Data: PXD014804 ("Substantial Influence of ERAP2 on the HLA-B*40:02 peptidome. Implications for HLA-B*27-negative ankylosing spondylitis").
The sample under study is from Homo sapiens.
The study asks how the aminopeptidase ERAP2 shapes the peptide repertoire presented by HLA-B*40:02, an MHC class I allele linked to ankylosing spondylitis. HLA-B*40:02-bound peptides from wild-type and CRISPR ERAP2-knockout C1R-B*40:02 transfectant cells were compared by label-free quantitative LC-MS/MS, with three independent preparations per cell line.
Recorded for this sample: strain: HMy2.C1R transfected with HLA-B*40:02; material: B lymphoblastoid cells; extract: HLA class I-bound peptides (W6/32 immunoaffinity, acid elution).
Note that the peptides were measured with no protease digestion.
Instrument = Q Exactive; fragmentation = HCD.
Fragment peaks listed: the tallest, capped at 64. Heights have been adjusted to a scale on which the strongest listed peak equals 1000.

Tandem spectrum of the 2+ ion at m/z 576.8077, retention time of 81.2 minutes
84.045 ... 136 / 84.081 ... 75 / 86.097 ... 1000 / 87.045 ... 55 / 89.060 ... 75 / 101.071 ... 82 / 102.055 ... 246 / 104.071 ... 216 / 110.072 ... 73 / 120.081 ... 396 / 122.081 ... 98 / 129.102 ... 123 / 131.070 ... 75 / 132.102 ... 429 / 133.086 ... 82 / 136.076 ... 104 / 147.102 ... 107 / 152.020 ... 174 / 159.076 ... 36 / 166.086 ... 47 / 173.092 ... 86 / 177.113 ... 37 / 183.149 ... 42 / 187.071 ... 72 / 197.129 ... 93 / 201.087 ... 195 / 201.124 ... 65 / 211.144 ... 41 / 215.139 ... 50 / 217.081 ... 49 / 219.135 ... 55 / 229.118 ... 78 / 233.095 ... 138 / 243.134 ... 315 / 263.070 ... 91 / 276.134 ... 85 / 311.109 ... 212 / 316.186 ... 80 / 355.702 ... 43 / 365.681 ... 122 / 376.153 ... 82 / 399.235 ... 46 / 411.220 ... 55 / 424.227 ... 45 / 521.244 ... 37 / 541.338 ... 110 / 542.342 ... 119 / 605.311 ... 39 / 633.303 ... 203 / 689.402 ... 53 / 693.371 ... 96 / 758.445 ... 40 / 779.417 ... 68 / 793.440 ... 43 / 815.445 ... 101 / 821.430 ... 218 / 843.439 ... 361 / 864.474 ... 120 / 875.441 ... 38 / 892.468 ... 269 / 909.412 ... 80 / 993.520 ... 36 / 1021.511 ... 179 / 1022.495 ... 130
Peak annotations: immonium E-H2O (84.045), immonium L/I (86.097), immonium Q (101.071), immonium E (102.055), immonium F (120.081), y1 (132.102), a2 (215.139), b2 (243.134), b3 (399.235), b6++ (411.220), b5 (693.371), a6 (793.440), b6 (821.430), a7 (864.474), b7-NH3 (875.441), b7 (892.468), a8 (993.520), b8 (1021.511), y8-NH3 (1022.495)
Best candidate: IERFFQAEL 99%
Mods: none | Bond coverage: 6 of 8 | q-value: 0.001 | Protein: Interleukin-1 receptor-associated kinase-like 2 (IRAK2, O43187) | Residues: 250-258 | Organism: Homo sapiens